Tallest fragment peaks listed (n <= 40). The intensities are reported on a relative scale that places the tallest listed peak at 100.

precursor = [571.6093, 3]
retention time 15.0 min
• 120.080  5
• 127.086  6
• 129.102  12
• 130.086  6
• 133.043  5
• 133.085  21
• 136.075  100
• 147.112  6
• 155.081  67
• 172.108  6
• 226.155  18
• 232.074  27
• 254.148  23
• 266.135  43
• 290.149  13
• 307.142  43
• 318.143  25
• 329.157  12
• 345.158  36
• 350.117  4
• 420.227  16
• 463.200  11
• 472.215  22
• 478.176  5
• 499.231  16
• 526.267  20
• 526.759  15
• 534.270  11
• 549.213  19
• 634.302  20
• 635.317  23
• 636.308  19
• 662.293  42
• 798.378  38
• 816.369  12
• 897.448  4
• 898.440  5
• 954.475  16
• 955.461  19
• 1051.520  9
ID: C[Carbamidomethyl]ALPGYPGVYTNLC[Carbamidomethyl]K
Chance of being right: 99%
PTMs: carbamidomethylation on C1 and carbamidomethylation on C14
Elemental formula: C76H117N19O22S2
Precursor error: -0.1 ppm
Backbone bonds with an ion: 13 of 14
From protein: Kallikrein-14 (KLK14, Q9P0G3)
Protein positions: 241-255
Taxon: Homo sapiens
Fragment annotation: [(127.086, "int. PG-CO"), (129.102, "y1-H2O"), (130.086, "y1-NH3"), (133.043, "a1"), (136.075, "Y immonium"), (147.112, "y1"), (155.081, "int. PG"), (232.074, "b2"), (254.148, "int. PGV"), (307.142, "y2"), (318.143, "int. PGY"), (345.158, "b3"), (420.227, "y3"), (472.215, "int. PGYPG"), (499.231, "b5"), (526.267, "y9++"), (534.270, "y4"), (634.302, "a6"), (635.317, "y5"), (636.308, "y11++"), (662.293, "b6"), (798.378, "y6"), (816.369, "b8"), (897.448, "y7"), (954.475, "y8"), (1051.520, "y9")]

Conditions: Sample species: Homo sapiens. Cleaved with trypsin. Fragmentation = HCD.